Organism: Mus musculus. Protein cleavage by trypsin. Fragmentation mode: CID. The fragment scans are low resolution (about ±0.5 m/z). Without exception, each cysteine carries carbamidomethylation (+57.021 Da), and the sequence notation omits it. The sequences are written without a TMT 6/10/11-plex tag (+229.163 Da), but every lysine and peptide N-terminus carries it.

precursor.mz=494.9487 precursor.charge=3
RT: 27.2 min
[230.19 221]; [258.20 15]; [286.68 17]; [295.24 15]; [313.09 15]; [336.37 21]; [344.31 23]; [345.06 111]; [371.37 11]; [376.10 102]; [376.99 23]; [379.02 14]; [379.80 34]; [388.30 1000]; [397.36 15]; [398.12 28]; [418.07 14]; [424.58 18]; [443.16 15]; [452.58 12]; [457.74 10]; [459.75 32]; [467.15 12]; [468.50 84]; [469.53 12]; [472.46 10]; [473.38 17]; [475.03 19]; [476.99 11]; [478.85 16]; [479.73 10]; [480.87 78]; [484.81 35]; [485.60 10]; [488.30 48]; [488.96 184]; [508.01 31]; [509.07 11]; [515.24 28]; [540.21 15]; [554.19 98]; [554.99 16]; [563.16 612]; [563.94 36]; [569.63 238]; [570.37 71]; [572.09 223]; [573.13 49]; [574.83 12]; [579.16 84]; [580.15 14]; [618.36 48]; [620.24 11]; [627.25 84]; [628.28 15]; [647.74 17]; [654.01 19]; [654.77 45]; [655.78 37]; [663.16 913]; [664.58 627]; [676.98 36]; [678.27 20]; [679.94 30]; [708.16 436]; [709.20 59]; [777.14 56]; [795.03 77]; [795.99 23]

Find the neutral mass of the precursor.
Multiplying (m/z − 1.00728) by 3 gives a neutral mass of 1481.824 Da.

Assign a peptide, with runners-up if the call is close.
DYAESVGRK
ID confidence: firm
Close rivals: none

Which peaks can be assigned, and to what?
y4^3: 230.19
b1: 345.06
y1: 376.10
y1 13C: 376.99
y5^2: 388.30
b5^2: 398.12
y7^2: 488.30
prec-18^3: 488.96
b2: 508.01
b2 13C: 509.07
y2-17: 515.24
b8^2: 554.19
y8^2: 569.63
b3: 579.16
b3 13C: 580.15
b4: 708.16
b4 13C: 709.20

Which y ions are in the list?
y1, y4, y5, y7 and y8.

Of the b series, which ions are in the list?
b1, b2, b3, b4, b5 and b8.

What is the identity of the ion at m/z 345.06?
For m/z 345.06, the assignment is b1: the first residue (D), charge 1+.

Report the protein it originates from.
Nuclear receptor coactivator 5 (Ncoa5, Q91W39), residues 211 to 219.